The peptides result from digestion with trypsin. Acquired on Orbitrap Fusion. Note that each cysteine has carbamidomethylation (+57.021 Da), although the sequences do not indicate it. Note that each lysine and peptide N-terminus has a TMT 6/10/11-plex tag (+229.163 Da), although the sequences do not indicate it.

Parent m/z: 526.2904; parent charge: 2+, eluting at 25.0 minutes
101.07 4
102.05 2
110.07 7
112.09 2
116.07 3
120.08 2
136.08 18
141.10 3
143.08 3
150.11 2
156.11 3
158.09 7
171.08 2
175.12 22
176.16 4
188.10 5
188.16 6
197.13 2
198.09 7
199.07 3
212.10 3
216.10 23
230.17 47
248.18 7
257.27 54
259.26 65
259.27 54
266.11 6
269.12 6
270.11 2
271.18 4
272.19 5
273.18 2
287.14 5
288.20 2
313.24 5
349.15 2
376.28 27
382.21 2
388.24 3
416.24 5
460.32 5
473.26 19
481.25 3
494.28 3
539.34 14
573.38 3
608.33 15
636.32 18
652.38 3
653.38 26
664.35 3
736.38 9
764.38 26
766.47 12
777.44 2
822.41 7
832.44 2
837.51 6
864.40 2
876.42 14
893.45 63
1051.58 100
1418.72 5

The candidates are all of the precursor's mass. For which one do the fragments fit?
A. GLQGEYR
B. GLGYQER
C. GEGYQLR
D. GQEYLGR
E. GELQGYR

C

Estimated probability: 98%
Identified fragments: 175.12 -> y1, 288.20 -> y2, 416.24 -> b2, 473.26 -> b3, 636.32 -> b4, 764.38 -> b5, 158.09 -> y1-NH3, 271.18 -> y2-NH3, 388.24 -> a2, 608.33 -> a4, 736.38 -> a5, 1051.58 -> precursor, 101.07 -> immonium Q, 102.05 -> immonium E, 112.09 -> immonium R-NH3, 136.08 -> immonium Y, 230.17 -> whole tag